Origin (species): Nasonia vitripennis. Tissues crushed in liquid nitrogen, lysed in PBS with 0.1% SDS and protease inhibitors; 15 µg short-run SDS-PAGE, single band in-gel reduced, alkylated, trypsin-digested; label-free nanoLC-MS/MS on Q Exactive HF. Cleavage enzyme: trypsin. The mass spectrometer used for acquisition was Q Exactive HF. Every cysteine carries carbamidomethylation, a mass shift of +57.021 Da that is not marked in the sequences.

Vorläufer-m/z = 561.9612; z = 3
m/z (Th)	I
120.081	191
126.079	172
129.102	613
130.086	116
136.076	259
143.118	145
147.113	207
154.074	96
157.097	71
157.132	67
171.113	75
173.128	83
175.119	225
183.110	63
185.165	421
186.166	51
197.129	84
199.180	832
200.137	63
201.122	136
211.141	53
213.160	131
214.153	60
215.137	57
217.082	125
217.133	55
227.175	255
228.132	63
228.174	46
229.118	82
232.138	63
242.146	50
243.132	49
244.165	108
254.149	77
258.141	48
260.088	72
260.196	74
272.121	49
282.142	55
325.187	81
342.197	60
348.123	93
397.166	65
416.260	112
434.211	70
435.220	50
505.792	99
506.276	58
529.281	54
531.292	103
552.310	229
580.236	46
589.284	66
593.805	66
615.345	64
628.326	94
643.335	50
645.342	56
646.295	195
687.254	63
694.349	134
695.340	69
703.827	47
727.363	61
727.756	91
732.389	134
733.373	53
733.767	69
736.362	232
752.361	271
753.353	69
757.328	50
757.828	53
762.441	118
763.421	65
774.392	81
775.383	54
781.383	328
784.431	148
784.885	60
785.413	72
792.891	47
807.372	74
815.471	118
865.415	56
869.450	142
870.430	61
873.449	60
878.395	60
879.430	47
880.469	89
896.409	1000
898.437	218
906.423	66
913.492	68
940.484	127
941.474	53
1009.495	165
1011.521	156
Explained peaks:
m/z 129.102: y1-H2O
m/z 130.086: y1-NH3
m/z 147.113: y1
m/z 185.165: a2
m/z 186.166: a2 13C
m/z 213.160: b2
m/z 258.141: y2-H2O
m/z 628.326: y12^2+
m/z 727.363: y14-H2O^2+
m/z 732.389: y7
m/z 736.362: y14^2+
m/z 869.450: y8
m/z 940.484: y9
m/z 1011.521: y10
Ranked matches:
1. VLSEMLAAHSAGLQEK (near certain, 99%)
Elemental formula: C72H122N20O24S; Bonds covered: 7 of 15; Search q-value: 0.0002; Protein match: TOM1-like protein 2 (A0A7M7G7Z7); Protein positions: 251-266; Species: Nasonia vitripennis